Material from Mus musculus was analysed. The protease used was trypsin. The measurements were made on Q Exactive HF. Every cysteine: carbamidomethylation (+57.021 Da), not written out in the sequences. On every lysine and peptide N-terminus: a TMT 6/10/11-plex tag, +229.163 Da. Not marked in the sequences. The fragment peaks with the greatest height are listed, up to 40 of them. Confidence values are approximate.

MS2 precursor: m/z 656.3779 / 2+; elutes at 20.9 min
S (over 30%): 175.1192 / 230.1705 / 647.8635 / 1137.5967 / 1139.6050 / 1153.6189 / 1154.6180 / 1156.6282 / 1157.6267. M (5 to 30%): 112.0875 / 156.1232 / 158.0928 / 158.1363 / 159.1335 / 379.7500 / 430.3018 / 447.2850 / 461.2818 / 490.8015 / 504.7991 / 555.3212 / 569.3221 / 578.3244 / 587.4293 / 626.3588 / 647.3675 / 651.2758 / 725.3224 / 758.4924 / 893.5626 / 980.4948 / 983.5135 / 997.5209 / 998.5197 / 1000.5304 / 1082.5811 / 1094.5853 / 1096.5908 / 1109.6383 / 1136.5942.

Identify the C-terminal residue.
R (arginine).

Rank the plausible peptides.
KGNYSER, confident, 99%

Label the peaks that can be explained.
175.1192 y1 | 725.3224 y6 | 587.4293 b1 | 758.4924 b3 | 461.2818 b4 2+ | 504.7991 b5 2+ | 569.3221 b6 2+ | 158.0928 y1-NH3 | 651.2758 y5-NH3 | 647.3675 prec-H2O 2+ | 647.8635 prec-NH3 2+ | 112.0875 Imm-R-NH3 | 230.1705 cleaved tag

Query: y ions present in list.
y1 and y6.

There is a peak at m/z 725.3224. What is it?
The m/z 725.3224 peak is y6, meaning the last 6 residues (GNYSER), charge 1+.

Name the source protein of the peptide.
Histone H2A type 1-B (H2ac4, C0HKE1), residues 37 to 43 (other genes whose proteins hold it: 4).